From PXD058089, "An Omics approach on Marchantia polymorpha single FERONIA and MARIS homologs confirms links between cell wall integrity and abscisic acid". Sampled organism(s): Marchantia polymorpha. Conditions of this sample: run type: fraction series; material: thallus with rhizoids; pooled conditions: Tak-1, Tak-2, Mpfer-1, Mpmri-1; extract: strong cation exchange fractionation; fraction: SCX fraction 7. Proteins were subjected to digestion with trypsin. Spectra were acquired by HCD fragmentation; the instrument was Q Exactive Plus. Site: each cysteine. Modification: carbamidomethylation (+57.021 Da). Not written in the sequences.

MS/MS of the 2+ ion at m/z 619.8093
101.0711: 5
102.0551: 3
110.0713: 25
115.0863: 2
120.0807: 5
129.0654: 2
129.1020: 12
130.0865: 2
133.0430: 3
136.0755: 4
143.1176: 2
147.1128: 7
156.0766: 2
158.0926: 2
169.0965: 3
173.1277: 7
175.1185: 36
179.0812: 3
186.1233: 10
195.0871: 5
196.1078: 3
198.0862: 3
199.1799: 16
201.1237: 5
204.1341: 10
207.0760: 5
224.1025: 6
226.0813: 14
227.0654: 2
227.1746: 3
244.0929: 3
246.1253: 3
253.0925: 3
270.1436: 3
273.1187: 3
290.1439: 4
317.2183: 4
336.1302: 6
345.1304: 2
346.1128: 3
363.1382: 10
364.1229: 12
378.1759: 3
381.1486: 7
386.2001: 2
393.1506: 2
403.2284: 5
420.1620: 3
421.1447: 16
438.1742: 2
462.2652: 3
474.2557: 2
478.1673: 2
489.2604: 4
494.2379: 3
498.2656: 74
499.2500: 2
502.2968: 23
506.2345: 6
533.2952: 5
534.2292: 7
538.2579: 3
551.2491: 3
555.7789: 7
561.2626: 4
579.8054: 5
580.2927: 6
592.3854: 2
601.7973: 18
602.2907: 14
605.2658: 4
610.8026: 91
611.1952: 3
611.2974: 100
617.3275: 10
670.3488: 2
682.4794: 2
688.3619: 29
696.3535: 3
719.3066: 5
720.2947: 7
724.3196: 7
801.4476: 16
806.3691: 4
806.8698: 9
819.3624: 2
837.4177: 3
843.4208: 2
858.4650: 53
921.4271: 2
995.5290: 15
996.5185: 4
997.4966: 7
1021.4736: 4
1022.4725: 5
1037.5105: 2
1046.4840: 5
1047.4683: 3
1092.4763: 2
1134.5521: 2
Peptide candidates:
* QDHGLADVLDR, very high, 99%
Elemental formula: C51H83N17O19 | Calculated mass: 1237.6051 Da | Precursor error: -0.9 ppm | Explained intensity: 69% | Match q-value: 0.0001 | Precursor neutral mass: 1237.604 Da | Residues the ladder does not order: none
Fragment annotation:
611.30  p-NH3(2+)
610.80  p-H2O(2+)
498.27  y9(2+)
858.47  y8
175.12  y1
688.36  y6
110.07  imm(H)
502.30  y4
421.14  b4-NH3
801.45  y7
995.53  y9
226.08  b2-H2O
364.12  b3-NH3
363.14  b3-H2O
617.33  y5
720.29  b7-NH3
555.78  y10(2+)
534.23  b5-NH3
381.15  b3
195.09  HG internal
403.23  y3
1046.48  b10-H2O
101.07  a1
719.31  b7-H2O
489.26  y9-H2O(2+)
605.27  b6-NH3
290.14  y2
273.12  y2-NH3
1047.47  b10-NH3
420.16  b4-H2O
253.09  DH internal
551.25  b5
244.09  b2
670.35  y6-H2O
819.36  b8-NH3
227.07  b2-NH3
386.20  y3-NH3
438.17  b4
158.09  y1-NH3